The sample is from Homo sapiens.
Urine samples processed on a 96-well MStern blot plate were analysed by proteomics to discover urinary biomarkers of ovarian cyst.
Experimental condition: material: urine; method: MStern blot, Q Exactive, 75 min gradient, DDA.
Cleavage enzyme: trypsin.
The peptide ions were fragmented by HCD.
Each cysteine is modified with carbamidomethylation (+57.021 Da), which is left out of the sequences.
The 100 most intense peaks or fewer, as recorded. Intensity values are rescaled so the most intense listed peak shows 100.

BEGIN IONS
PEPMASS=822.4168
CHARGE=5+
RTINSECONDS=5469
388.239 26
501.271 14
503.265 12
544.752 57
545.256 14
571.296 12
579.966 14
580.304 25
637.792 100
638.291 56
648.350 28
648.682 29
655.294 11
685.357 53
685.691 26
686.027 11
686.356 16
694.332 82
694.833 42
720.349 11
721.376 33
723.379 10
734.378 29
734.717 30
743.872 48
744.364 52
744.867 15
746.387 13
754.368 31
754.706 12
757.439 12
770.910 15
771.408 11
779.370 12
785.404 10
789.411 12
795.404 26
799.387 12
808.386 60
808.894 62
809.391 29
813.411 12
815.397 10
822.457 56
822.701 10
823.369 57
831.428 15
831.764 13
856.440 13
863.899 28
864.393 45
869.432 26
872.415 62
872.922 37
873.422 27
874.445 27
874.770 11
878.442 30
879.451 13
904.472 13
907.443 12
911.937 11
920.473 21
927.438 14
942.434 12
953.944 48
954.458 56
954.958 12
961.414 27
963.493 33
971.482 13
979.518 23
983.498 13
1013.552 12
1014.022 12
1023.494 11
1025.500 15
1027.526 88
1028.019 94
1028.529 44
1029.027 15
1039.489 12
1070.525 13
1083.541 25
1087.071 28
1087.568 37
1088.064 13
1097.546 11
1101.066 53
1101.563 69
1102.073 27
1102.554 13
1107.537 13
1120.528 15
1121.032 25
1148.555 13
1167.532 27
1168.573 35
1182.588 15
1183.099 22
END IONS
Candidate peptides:
1. LLLRDTDRFSSHVGGTLGQFYQEVLWGSPAASDDGRR at M+1, fairly high, 90%
Chemical formula: C180H276N54O57 | Intensity explained: 61% | Observed mass: 4107.048 Da (M+1 peak) | Order taken from the database: L1-H12, G14-T16, L17-G18, G27-D33, G35-R37
Labelled peaks: y3 at 388.239, y4 at 503.265, y11(2+) at 544.752, y11(2+) isotope at 545.256, y12(2+) at 637.792, y12(2+) isotope at 638.291, b19(3+) at 685.357, b19(3+) isotope at 685.691, b19(3+) 2nd isotope at 686.027, b19(3+) 3rd isotope at 686.356, y13(2+) at 694.332, y13(2+) isotope at 694.833, b12(2+) at 721.376, b20(3+) at 734.378, b20(3+) isotope at 734.717, y14(2+) at 743.872, b13(2+) at 770.910, b13(2+) isotope at 771.408, y15-H2O(2+) at 799.387, y15(2+) at 808.386, y15(2+) isotope at 808.894, y15(2+) 2nd isotope at 809.391, b22(3+) at 831.428, b22(3+) isotope at 831.764, y16-NH3(2+) at 863.899, y16-NH3(2+) isotope at 864.393, b16-H2O(2+) at 869.432, y16(2+) at 872.415, y16(2+) isotope at 872.922, y16(2+) 2nd isotope at 873.422, b23(3+) at 874.445, b16(2+) at 878.442, b24(3+) at 907.443, y17(2+) at 953.944, b18(2+) at 963.493, b19(2+) at 1027.526, b19(2+) isotope at 1028.019, b19(2+) 2nd isotope at 1028.529, b19(2+) 3rd isotope at 1029.027, b20(2+) at 1101.066, b20(2+) isotope at 1101.563, b20(2+) 2nd isotope at 1102.073, b21(2+) at 1182.588, b21(2+) isotope at 1183.099